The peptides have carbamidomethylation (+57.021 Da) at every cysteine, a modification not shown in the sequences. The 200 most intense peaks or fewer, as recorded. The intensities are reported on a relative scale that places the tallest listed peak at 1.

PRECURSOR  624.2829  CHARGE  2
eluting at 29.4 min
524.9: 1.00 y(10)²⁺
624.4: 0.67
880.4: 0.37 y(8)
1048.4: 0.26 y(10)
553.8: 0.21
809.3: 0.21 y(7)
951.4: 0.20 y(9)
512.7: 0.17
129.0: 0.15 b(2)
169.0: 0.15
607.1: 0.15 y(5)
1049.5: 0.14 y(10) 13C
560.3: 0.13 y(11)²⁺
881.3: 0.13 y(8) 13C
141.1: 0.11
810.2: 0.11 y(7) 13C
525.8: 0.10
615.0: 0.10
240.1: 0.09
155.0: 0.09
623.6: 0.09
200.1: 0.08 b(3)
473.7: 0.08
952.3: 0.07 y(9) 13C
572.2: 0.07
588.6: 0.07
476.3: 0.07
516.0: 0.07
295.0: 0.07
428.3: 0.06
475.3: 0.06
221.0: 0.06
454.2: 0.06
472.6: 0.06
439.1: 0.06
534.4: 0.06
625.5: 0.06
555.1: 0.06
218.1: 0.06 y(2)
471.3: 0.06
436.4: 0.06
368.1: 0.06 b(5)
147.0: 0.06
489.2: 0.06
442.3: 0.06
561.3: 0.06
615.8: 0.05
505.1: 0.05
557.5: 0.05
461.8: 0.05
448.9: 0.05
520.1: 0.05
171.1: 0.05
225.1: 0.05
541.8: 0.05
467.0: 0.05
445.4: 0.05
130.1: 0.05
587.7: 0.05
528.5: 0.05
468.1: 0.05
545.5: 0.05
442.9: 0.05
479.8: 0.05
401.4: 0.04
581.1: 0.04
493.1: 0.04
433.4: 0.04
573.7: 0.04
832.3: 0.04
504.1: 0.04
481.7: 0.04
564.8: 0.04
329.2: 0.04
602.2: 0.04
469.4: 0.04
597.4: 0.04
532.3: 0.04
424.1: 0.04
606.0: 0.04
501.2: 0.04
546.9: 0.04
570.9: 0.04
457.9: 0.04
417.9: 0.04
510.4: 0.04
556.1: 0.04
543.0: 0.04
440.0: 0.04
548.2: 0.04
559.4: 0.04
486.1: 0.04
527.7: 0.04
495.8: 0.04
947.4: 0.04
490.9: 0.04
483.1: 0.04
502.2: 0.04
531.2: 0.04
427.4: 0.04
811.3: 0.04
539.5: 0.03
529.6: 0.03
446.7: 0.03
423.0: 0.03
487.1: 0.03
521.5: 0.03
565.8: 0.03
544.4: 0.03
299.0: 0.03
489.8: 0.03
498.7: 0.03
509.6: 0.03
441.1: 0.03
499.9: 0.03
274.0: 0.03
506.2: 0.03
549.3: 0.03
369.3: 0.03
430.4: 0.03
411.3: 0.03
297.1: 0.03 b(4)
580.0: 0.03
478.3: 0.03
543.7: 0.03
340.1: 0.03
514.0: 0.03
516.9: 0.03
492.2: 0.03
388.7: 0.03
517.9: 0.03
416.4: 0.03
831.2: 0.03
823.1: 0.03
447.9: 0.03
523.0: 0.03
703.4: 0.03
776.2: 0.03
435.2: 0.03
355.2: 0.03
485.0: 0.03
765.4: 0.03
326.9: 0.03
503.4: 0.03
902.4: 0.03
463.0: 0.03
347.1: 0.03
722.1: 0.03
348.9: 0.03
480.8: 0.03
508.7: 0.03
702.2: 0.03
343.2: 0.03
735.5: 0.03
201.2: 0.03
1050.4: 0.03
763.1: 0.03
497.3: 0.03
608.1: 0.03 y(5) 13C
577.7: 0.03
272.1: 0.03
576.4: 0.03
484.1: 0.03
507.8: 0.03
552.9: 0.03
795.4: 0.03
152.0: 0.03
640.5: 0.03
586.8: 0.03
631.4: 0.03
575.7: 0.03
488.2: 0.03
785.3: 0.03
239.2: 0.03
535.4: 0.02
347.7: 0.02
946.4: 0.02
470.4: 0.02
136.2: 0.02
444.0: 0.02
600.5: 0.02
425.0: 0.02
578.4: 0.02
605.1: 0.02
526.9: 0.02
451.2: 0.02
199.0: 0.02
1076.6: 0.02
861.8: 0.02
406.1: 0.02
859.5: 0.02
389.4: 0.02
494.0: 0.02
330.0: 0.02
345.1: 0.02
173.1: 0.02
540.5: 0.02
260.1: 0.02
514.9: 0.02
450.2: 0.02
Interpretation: GAAPAASDMEEAK - 0.99
Modifications: none
Mass error: +1.0 ppm
Matched intensity: 28%
Bond coverage: 7 of 12
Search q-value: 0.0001
Neutral mass: 1246.551 Da
Residues whose order the peaks leave open: G1-A2, S7-D8, M9-E11, A12-K13

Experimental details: Digest: trypsin. The spectra come from Orbitrap Fusion, and fragmentation was by HCD. Fragment masses are of low resolution, good to about 0.5 m/z.